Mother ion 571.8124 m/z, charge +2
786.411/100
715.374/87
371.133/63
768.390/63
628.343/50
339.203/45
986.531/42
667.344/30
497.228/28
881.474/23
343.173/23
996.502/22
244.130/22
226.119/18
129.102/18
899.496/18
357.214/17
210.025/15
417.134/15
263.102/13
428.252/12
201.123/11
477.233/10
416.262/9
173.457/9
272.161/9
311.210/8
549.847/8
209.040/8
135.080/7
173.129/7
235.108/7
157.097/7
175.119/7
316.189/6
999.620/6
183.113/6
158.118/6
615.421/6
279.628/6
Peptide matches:
1. [Carbamyl]-ISLASPDQIR (confidence 85%)
2. another sequence or form (confidence 15%)
Intensity explained: 56%
Interpreted peaks:
175.119: y1
416.262: y3
628.343: y5
715.374: y6
786.411: y7
899.496: y8
986.531: y9
157.097: b1
244.130: b2
357.214: b3
428.252: b4
226.119: b2-H2O
339.203: b3-H2O
129.102: a1
173.129: int. SL-CO
183.113: int. SL-H2O
201.123: int. SL
272.161: int. SLA

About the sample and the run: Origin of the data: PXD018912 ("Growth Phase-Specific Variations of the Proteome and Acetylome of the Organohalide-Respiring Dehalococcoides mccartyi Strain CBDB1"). In terms of species, the sample is from Dehalococcoides mccartyi CBDB1. The sample: strain: CBDB1; material: cells; medium: carbonate-buffered synthetic medium with acetate, hydrogen and 1,2,3-trichlorobenzene. Enzyme used for proteolysis: trypsin.